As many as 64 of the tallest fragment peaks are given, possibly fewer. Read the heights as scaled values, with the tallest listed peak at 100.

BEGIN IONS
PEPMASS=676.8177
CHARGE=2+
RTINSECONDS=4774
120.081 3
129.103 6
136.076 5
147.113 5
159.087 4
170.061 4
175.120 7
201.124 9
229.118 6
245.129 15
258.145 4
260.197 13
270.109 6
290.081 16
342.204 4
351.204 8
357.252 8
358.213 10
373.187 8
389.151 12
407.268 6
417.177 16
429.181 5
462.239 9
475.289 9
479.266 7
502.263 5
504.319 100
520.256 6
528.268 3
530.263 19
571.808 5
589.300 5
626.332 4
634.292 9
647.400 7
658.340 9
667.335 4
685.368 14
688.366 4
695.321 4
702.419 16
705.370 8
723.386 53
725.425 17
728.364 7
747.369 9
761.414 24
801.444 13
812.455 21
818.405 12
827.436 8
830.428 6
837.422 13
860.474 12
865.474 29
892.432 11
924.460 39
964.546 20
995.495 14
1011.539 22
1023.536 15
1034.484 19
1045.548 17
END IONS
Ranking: {"ADGNASNPFQFGK": 0.99}
Mods: none
Monoisotopic mass: 1351.6157 Da
Error: +3.8 ppm
Bonds covered: 8 of 12
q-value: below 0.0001
From protein: Putative proteophosphoglycan 5, related protein (BN1205_045625, V5BCF9)
Position in protein: 1294-1306
Neutral mass: 1351.621 Da
Order not shown by the fragments: A1-N4, F11-G12
Assignments:
m/z 147.113: y1
m/z 351.204: y3
m/z 479.266: y4
m/z 626.332: y5
m/z 723.386: y6
m/z 837.422: y7
m/z 924.460: y8
m/z 995.495: y9
m/z 129.103: y1-H2O
m/z 462.239: y4-NH3
m/z 120.081: immonium F

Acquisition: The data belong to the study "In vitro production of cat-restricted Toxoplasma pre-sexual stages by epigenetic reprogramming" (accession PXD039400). Species in the dataset: Homo sapiens and Toxoplasma gondii RH. The sample: strain: RH AP2XII-1 mAID / AP2XI-2 mAID; material: infected human foreskin fibroblast cells; genotype: AP2XII-1 and AP2XI-2 conditional double knockdown (auxin-inducible degron); treatment: indole-3-acetic acid (AP2 depletion); time: 48 h; medium: DMEM with 10% fetal bovine serum. Proteolysis was carried out with trypsin. The instrument in this experiment was Q Exactive HF.